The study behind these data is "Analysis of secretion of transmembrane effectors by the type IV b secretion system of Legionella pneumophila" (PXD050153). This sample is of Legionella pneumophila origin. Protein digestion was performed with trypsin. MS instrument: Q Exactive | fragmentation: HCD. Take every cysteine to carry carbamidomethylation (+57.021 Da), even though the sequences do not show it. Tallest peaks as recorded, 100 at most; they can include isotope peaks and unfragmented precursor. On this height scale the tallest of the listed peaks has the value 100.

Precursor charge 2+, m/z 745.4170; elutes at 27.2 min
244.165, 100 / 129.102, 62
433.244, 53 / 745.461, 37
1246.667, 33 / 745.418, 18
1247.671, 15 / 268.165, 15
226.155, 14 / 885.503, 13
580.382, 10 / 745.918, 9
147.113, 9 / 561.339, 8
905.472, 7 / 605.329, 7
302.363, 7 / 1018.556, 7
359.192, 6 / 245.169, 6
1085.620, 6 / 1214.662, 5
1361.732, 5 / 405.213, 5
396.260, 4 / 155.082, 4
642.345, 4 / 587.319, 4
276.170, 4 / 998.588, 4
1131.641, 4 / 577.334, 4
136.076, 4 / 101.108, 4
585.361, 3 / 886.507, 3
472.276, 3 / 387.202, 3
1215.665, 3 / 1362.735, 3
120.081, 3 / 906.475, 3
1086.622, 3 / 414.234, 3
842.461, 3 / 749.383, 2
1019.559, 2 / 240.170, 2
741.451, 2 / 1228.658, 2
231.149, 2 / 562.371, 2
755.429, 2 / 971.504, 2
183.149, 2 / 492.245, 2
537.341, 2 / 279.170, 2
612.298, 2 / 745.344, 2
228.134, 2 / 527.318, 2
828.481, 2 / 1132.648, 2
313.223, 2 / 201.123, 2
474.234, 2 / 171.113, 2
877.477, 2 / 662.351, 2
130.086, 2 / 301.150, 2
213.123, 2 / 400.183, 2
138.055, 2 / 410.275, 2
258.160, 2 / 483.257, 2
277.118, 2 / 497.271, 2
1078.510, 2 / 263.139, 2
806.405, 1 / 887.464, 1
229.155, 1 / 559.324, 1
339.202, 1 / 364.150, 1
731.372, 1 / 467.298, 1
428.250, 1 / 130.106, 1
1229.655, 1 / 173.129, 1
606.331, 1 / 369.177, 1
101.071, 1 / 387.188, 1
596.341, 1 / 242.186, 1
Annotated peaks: y1 = 147.113 | y2 = 244.165 | y3 = 359.192 | y4 = 472.276 | y5 = 585.361 | y7 = 741.451 | y8 = 828.481 | y9 = 885.503 | y10 = 998.588 | y11 = 1085.620 | y12 = 1214.662 | y13 = 1361.732 | b2 = 276.170 | b3 = 405.213 | b4 = 492.245 | b5 = 605.329 | b6 = 662.351 | b7 = 749.383 | b8 = 806.405 | b9 = 905.472 | b10 = 1018.556 | b11 = 1131.641 | b12 = 1246.667 | y1-H2O = 129.102 | y1-NH3 = 130.086 | y2-H2O = 226.155 | b2-H2O = 258.160 | b3-H2O = 387.202 | b4-H2O = 474.234 | b5-H2O = 587.319 | b7-H2O = 731.372 | b9-H2O = 887.464 | b12-H2O = 1228.658 | a1 = 101.108 | a5 = 577.334 | a9 = 877.477 | p^2 = 745.418 | int IG = 171.113 | int SI-CO = 173.129 | int SI = 201.123 | int FE = 277.118 | int GSGV = 301.150 | int FES = 364.150 | int ESIG = 387.188 | F immonium = 120.081 | y1-H2O iso1 = 130.106 | y2 iso1 = 245.169 | b5 iso1 = 606.331 | p^2 iso1 = 745.918 | y9 iso1 = 886.507 | b9 iso1 = 906.475 | b10 iso1 = 1019.559 | y11 iso1 = 1086.622 | b11 iso1 = 1132.648 | y12 iso1 = 1215.665 | b12-H2O iso1 = 1229.655 | b12 iso1 = 1247.671 | y13 iso1 = 1362.735
Call: KFESIGSGVIIDPK, 99%
Elemental formula: C68H112N16O21
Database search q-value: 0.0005